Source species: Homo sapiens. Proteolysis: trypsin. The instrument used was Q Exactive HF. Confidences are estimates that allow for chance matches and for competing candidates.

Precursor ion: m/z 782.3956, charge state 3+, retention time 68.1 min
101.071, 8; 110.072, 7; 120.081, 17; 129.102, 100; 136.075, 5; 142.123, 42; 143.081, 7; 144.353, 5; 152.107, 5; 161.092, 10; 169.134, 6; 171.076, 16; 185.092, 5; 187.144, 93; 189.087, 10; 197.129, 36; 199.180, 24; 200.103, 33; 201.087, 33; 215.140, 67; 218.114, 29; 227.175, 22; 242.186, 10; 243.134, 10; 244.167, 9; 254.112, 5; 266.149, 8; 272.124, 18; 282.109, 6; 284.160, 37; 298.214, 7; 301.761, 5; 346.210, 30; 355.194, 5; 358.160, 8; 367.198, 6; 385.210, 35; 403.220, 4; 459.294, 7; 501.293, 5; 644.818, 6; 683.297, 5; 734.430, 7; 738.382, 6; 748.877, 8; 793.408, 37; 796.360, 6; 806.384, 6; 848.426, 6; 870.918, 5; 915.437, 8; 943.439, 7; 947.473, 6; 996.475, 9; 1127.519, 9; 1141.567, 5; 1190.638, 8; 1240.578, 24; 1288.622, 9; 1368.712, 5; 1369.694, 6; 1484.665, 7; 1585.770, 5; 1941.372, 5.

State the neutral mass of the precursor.
The value is 2344.165 Da, the product of (m/z − 1.00728) and 3.

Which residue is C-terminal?
Alanine, i.e. A.

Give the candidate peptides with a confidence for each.
#1 ITSTIEDPSIFGHVEEMLKQA (0.99)

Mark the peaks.
101.071 is immonium Q, 110.072 is immonium H, 120.081 is immonium F, 161.092 is internal TS-28, 171.076 is internal TS-18, 185.092 is internal PS, 187.144 is a2, 189.087 is internal TS, 197.129 is b2-18, 200.103 is y2-18, 201.087 is y2-17, 215.140 is b2, 218.114 is y2, 242.186 is internal LK, 243.134 is internal IE, 284.160 is b3-18, 346.210 is y3, 358.160 is internal IED, 385.210 is b4-18, 403.220 is b4, 459.294 is y4, 644.818 is y11(2+), 793.408 is y14(2+), 848.426 is y7, 915.437 is y16(2+), 947.473 is y8, 1141.567 is y10, 1288.622 is y11

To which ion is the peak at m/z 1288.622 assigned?
m/z 1288.622 = y11; the last 11 residues (FGHVEEMLKQA), charge 1+.